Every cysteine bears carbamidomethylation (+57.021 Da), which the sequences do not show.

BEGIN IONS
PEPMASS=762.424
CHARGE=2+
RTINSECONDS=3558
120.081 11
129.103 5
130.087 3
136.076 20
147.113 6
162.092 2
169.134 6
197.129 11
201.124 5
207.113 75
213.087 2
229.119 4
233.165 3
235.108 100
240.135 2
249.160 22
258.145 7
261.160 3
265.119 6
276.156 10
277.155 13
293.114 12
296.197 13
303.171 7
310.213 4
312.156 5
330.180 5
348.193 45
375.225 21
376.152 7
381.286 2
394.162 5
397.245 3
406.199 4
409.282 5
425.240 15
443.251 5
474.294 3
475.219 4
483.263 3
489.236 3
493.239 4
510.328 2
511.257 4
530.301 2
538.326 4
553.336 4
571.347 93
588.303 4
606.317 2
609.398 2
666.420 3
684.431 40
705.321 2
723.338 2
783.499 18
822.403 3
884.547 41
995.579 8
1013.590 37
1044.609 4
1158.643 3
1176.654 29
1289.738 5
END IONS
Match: SFLYETVLPVVEK (99%)
PTMs: none
Molecular formula: C73H114N14O21
Theoretical neutral mass: 1522.8283 Da
Matched intensity: 93%
From protein: Exocyst complex component 8 (EXOC8, Q8IYI6)
Protein positions: 679-691
Protein's organism: Homo sapiens
Measured neutral mass: 1522.833 Da
Residues the ladder does not order: S1-F2
Annotated peaks:
y1 147.113
y2 276.156
y3 375.225
y4 474.294
y5 571.347
y6 684.431
y7 783.499
y8 884.547
y9 1013.590
y10 1176.654
y11 1289.738
b2 235.108
b3 348.193
b4 511.257
y1-H2O 129.103
y1-NH3 130.087
y2-H2O 258.145
y5-H2O 553.336
y6-H2O 666.420
y9-H2O 995.579
y10-H2O 1158.643
b3-H2O 330.180
b6-H2O 723.338
b7-H2O 822.403
a2 207.113
a4 483.263
int. PV-CO 169.134
int. PV 197.129
int. TV 201.124
int. VE 229.119
int. FL-CO 233.165
int. LY-CO 249.160
int. FL 261.160
int. YE-CO 265.119
int. LY 277.155
int. YE 293.114
int. PVV 296.197
int. VLP 310.213
int. YET-H2O 376.152
int. YET 394.162
int. LYE 406.199
int. VLPV 409.282
int. PVVE 425.240
int. ETVL 443.251
immonium F 120.081
immonium Y 136.076

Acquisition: Biological source: Homo sapiens. The fragments were produced by HCD.